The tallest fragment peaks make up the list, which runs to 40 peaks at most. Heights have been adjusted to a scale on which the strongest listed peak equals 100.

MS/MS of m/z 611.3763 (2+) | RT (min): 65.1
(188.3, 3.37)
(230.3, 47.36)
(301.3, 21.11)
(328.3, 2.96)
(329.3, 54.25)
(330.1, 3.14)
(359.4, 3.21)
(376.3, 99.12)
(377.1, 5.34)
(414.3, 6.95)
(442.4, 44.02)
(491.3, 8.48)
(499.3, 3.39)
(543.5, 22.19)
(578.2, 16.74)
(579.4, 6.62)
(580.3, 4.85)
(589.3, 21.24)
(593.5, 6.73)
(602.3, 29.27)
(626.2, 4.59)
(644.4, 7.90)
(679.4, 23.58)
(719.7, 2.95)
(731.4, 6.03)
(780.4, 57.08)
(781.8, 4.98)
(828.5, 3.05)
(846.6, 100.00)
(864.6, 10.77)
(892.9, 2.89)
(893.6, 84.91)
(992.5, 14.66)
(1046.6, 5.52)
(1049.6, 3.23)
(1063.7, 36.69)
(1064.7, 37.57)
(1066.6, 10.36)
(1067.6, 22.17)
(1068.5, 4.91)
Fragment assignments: {"376.3": "y1 +K(tmt)", "491.3": "y2 +D", "578.2": "y3 +S", "679.4": "y4 +T", "780.4": "y5 +T", "893.6": "y6 +I", "329.3": "b1 +(tmt)-V", "442.4": "b2 +I", "543.5": "b3 +T", "644.4": "b4 +T", "731.4": "b5 +S", "846.6": "b6 +D", "359.4": "y1-NH3", "828.5": "b6-H2O", "301.3": "a1", "414.3": "a2", "602.3": "parent-H2O(2+)", "377.1": "y1 iso1", "579.4": "y3 iso1"}
Call: (tmt)-VITTSDK(tmt)
Match confidence: almost certain
Lower-ranked matches: none
Chemical formula: C48[13C]8H98N10[15N]2O17; Backbone bonds with an ion: 6 of 6; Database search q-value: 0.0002; Species: Paratrimastix pyriformis

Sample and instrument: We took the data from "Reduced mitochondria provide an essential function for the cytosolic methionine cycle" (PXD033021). In terms of species, the sample is from Paratrimastix pyriformis. Sample details: material: cells; tmt channels: differential centrifugation subcellular fractions (LOPIT). The digesting enzyme was trypsin. Run on Orbitrap Fusion, fragmented with CID. Expect fragment mass errors of up to 0.5 m/z.